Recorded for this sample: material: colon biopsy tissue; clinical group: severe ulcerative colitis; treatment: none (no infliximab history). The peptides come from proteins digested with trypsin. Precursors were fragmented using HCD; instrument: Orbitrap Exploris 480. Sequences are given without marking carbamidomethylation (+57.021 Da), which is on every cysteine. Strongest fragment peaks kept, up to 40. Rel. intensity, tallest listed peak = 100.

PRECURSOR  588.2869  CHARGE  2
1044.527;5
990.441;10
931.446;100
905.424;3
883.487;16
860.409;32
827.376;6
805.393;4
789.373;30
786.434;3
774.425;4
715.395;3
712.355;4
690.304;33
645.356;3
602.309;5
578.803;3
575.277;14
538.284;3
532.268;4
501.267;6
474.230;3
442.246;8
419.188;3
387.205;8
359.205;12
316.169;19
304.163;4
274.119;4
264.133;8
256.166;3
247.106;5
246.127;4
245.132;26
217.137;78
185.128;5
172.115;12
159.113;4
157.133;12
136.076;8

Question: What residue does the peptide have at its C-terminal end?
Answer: R, arginine.

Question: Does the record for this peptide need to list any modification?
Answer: Negative.

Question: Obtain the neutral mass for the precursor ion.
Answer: It is 1174.559 Da, since (m/z − 1.00728) × 2 gives that value.

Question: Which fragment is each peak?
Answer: 359.205 is y3, 474.230 is y4, 575.277 is y5, 690.304 is y6, 789.373 is y7, 860.409 is y8, 931.446 is y9, 1044.527 is y10, 245.132 is b2, 316.169 is b3, 387.205 is b4, 217.137 is a2, 157.133 is internal IA-CO, 185.128 is internal IA, 256.166 is internal IAA

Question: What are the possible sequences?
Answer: MIAAVDTDSPR
Est. probability: 99%
Alternative assignments: none in contention

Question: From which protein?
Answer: Apoptosis regulator BAX (BAX, Q07812), residues 79 to 89.